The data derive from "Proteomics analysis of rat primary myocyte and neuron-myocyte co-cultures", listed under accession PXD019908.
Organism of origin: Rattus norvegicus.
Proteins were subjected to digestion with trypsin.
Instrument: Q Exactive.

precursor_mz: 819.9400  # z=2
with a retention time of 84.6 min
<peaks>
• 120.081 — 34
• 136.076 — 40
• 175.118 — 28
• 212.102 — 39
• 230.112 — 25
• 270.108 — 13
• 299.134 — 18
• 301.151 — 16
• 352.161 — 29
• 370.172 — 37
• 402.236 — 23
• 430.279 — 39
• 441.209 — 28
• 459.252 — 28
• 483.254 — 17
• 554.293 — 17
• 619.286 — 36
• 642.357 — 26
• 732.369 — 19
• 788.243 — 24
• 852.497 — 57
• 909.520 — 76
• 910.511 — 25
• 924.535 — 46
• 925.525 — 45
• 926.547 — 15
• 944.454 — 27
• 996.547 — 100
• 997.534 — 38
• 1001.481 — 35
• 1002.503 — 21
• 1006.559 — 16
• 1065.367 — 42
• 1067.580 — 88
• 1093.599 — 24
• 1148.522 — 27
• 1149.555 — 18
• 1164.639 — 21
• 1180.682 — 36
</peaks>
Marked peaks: 175.118 y1 +R | 430.279 y4 +LAA | 642.357 y6 +PD | 852.497 y8 +PL | 909.520 y9 +G | 996.547 y10 +S | 1067.580 y11 +A | 1180.682 y12 +L | 230.112 b3 +ASA | 301.151 b4 +A | 997.534 b12 | 212.102 b3-H2O | 370.172 b5-H2O | 441.209 b6-H2O | 554.293 b7-H2O
Proposed peptide: ASAASALASGPLPDLAAR 99%
Modifications: none
Formula: C70H119N21O24
Precursor mass error: -5.0 ppm
Intensity explained: 50%
Bonds covered: 10 of 17
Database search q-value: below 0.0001
Precursor neutral mass: 1637.865 Da
Order not shown by the fragments: A1-A3, S5-A6, P11-L12, P13-D14, L15-A17
Probably mixed in: DM[+15.9949]HGDSEYNIMFGPDIC[+57.0215]GPGTK [z=3] - 402.236 y4 | 619.286 y6 | 732.369 y7 | 944.454 y9 | 1065.367 b9